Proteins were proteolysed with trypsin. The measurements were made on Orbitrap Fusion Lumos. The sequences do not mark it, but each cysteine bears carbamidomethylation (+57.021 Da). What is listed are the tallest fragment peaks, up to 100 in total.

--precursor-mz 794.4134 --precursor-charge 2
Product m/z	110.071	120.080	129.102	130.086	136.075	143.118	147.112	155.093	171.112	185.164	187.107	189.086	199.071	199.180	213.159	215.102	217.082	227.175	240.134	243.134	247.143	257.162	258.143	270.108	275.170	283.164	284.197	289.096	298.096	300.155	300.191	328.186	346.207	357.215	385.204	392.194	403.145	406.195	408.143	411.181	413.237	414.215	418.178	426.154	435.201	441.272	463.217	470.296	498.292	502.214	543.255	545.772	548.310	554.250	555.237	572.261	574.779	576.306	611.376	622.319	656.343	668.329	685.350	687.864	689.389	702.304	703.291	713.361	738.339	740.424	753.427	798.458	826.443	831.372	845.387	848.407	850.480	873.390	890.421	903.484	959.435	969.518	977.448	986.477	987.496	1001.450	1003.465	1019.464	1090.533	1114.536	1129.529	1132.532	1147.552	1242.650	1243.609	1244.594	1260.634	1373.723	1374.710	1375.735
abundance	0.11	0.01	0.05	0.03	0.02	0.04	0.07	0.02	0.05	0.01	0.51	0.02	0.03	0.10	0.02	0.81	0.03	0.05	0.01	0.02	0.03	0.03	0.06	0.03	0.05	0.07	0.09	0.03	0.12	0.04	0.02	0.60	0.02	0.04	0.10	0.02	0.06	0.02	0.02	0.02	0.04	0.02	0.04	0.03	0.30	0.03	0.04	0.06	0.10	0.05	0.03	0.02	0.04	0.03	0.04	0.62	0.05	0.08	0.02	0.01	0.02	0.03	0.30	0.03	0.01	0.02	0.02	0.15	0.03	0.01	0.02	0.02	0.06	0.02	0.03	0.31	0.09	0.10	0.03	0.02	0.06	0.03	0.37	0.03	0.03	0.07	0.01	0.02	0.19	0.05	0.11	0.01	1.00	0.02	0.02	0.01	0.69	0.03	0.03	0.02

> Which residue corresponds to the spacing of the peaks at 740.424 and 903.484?
Between the peaks lies a gap of 163.060, matching tyrosine (Y), for which the residue mass is 163.063.

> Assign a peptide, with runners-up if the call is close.
DVILGLEYLHCQK
Reliability: 99%
Other possibilities: none close

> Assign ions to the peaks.
147.112,y1
275.170,y2
435.201,y3
572.261,y4
685.350,y5
848.407,y6
977.448,y7
1090.533,y8
545.772,y8++
1147.552,y9
1260.634,y10
1373.723,y11
215.102,b2
328.186,b3
441.272,b4
498.292,b5
611.376,b6
740.424,b7
903.484,b8
129.102,y1-H2O
130.086,y1-NH3
257.162,y2-H2O
258.143,y2-NH3
418.178,y3-NH3
554.250,y4-H2O
555.237,y4-NH3
959.435,y7-H2O
1243.609,y10-NH3
187.107,a2
300.191,a3
470.296,a5
143.118,LG-CO internal
171.112,LG internal
185.164,VI-CO internal
199.180,IL-CO internal
213.159,VI internal
227.175,IL internal
243.134,LE internal
284.197,ILG internal
289.096,CQ internal
298.096,HC internal
300.155,GLE internal
406.195,LEY internal
411.181,LHC internal
413.237,LGLE internal
414.215,YLH internal
426.154,HCQ internal
463.217,GLEY internal
543.255,EYLH internal
110.071,imm(H)
136.075,imm(Y)

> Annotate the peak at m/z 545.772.
That peak, m/z 545.772, is y8++: the last 8 residues (LEYLHCQK), charge 2+.

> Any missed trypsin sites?
It has none.

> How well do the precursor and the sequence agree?
The calculated m/z comes out at 794.4136, for an error of -0.3 ppm.